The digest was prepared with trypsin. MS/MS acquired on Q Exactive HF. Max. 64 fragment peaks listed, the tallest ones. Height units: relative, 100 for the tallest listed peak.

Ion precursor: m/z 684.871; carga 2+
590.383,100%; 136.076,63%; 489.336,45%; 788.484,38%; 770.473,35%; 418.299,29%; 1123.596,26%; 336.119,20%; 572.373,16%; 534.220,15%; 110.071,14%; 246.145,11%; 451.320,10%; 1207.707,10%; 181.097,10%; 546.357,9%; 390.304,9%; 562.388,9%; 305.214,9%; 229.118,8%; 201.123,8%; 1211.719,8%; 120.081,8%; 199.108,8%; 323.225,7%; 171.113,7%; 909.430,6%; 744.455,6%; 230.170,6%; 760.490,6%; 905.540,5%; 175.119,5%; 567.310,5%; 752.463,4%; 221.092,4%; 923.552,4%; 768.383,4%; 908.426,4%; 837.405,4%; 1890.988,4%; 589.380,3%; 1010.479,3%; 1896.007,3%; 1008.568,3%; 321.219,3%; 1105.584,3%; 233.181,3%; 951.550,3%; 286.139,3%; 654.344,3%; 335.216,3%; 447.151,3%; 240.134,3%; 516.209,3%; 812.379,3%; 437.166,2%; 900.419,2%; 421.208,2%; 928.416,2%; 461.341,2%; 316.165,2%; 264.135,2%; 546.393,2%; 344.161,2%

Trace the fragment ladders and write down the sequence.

Charge 2+ and m/z 684.871 put the neutral mass of the precursor at 1367.727 Da.

b series read N-terminus first; origin at a proton (1.007):
b1 418.299: +417.292 = L/I with the terminal +304.21
b2 489.336: +71.037 = A
b3 590.383: +101.047 = T
b5 788.484: +198.101 = possibly P + T (order not shown)
b6 951.550: +163.066 = Y
b7 1008.568: +57.018 = G
b8 1123.596: +115.028 = D
From the last b ion to the whole peptide (MH+, less water): 227.13 = possibly A + R, or L/I + N, or Q + V (order not shown)

What the steps support is (+304.21)-LAT[198.101]YGD[227.13]; they leave the rest open. Mass does not tell L from I, so L stands for either.

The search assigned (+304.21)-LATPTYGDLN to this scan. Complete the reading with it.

- PT: calculated 198.100, observed 198.101
- LN: calculated 227.127, observed 227.13
Its calculated mass is 1367.726 Da, and the precursor gives 1367.727.

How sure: 0.99
Interpreted peaks: 136.08 = Imm-Y; 171.11 = int. TP-CO; 181.10 = int. TP-H2O; 199.11 = int. TP; 221.09 = int. YG; 229.12 = y2-NH3; 246.15 = y2; 286.14 = int. GDL; 305.21 = whole tag; 336.12 = int. YGD; 390.30 = a1; 418.30 = b1; 437.17 = int. TYGD; 461.34 = a2; 489.34 = b2; 534.22 = int. PTYGD; 562.39 = a3; 572.37 = b3-H2O; 590.38 = b3; 760.49 = a5; 770.47 = b5-H2O; 788.48 = b5; 923.55 = a6; 951.55 = b6; 1008.57 = b7; 1105.58 = b8-H2O; 1123.60 = b8